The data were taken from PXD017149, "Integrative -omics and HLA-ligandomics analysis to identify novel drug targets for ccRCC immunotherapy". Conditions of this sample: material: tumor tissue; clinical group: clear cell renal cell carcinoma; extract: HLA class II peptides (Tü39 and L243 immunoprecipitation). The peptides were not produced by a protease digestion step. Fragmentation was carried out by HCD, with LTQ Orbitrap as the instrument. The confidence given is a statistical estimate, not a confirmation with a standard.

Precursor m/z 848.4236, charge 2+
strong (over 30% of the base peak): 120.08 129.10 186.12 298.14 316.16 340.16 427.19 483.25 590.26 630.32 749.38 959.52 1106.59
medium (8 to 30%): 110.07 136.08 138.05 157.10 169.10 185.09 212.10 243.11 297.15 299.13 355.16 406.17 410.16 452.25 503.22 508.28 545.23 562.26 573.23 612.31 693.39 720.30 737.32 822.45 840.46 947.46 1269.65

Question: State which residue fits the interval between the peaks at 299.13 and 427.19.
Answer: The spacing of 128.06 matches glutamine (Q), whose residue mass is 128.06.

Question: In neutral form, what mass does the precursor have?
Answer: 1694.833 Da; that is (m/z − 1.00728) times 2.

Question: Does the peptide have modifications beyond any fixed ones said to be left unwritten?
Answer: None.

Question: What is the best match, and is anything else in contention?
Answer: SPNQYFPLPAEGKFT (99%)

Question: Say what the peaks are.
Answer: immonium F (120.08), immonium Y (136.08), a(2)+ (157.10), int(PA) (169.10), b(2)+ (185.09), int(GK) (186.12), int(PN) (212.10), int(NQ) (243.11), int(PAE) (298.14), b(3)+ (299.13), int(PNQ) (340.16), int(PAEG) (355.16), int(NQY) (406.17), b(4)-NH3+ (410.16), b(4)+ (427.19), y(4)+ (452.25), int(PAEGK) (483.25), int(PNQY) (503.22), int(PLPAE) (508.28), a(5)+ (562.26), b(5)-NH3+ (573.23), b(5)+ (590.26), int(PAEGKF) (630.32), b(6)-NH3+ (720.30), b(6)+ (737.32), y(7)+ (749.38), b(8)+ (947.46), y(9)+ (959.52), y(10)+ (1106.59), y(11)+ (1269.65)